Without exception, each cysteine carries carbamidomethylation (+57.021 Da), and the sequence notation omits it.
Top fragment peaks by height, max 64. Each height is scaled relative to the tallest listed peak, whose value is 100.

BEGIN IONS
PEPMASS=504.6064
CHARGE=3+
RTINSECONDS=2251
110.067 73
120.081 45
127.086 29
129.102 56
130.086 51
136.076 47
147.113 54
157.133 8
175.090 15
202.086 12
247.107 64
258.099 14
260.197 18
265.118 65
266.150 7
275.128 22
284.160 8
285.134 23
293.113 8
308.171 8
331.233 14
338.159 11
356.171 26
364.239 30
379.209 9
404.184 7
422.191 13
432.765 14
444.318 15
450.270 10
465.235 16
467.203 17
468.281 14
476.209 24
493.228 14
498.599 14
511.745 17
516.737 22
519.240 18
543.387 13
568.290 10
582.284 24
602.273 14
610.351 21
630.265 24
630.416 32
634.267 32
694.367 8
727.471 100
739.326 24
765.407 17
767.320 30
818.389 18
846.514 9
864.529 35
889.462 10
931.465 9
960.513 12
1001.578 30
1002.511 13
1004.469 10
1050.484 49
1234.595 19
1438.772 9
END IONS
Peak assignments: 727.471 y7, 265.118 a2, 129.102 y1-H2O, 147.113 y1, 130.086 y1-NH3, 1050.484 b9-H2O, 136.076 imm Y, 120.081 imm F, 864.529 y8, 630.416 y6, 364.239 y7^2, 767.320 b6-H2O, 356.171 int. AFH, 630.265 b5-H2O, 582.284 b10-H2O^2, 476.209 b8-H2O^2, 285.134 int. FH, 610.351 y11^2, 1234.595 b11-H2O, 260.197 y2, 444.318 y4, 331.233 y3, 432.765 y8^2, 493.228 int. AFHH, 468.281 int. PSVLA, 498.599 p-H2O^3, 422.191 int. FHH, 543.387 y5, 846.514 y8-H2O, 284.160 int. PSV, 293.113 b2, 266.150 int. PSV-H2O
Candidates: {"EYAFHHPSVLALK": "99%"}
Theoretical neutral mass: 1510.7932 Da
Precursor error: +2.7 ppm
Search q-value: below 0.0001
Protein match: AAA+ ATPase domain-containing protein (SMACR_02851, A0A8S8ZX32)
Location: 760-772
Protein's organism: Sordaria macrospora
Precursor neutral mass: 1510.797 Da
Residues whose order the peaks leave open: E1-Y2, A3-H5

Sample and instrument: Biological source: Sordaria macrospora. Recorded for this sample: strain: R19027 (wild type); genotype: wild type; genome: PRJNA391581; material: mycelium; time: 7 days; medium: BMM liquid medium; method: trypsin digestion, pH 8. Proteins were subjected to digestion with trypsin.